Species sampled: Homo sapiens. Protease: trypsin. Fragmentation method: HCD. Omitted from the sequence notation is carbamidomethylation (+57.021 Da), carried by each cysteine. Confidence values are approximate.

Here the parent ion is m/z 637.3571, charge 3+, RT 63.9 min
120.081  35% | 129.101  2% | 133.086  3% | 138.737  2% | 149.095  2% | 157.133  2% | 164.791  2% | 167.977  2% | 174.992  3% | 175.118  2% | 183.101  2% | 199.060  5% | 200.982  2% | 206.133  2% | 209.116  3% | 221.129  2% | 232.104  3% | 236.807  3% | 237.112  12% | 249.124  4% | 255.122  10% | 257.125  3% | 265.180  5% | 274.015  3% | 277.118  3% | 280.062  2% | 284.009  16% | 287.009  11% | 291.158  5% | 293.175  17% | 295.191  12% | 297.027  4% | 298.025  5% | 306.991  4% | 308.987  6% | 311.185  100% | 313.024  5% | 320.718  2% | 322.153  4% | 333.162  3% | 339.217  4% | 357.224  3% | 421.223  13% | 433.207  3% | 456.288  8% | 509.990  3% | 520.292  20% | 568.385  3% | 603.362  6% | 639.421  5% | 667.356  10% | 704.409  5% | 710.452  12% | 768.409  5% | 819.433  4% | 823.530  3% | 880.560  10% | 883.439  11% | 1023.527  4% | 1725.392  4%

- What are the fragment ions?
  imm(F) (120.081); y1 (175.118); internal NAA (257.125); y2 (322.153); y3-CH4SO (357.224); y3 (421.223); internal LGFD (433.207); y4 (520.292); b5 (568.385); y5-CH4SO (603.362); b6 (639.421); y5 (667.356); y6-CH4SO (704.409); b7 (710.452); y6 (768.409); y7-CH4SO (819.433); b8 (823.530); b9 (880.560); y7 (883.439); y9-CH4SO (1023.527)

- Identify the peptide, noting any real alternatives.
  KLVINAALGFDTFVVM[+15.9949]R (very strong)

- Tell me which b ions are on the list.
  b5, b6, b7, b8 and b9.

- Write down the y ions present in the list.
  y1, y2, y3, y4, y5, y6 and y7.

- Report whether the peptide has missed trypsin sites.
  Cleavage was missed after K1, for a total of 1.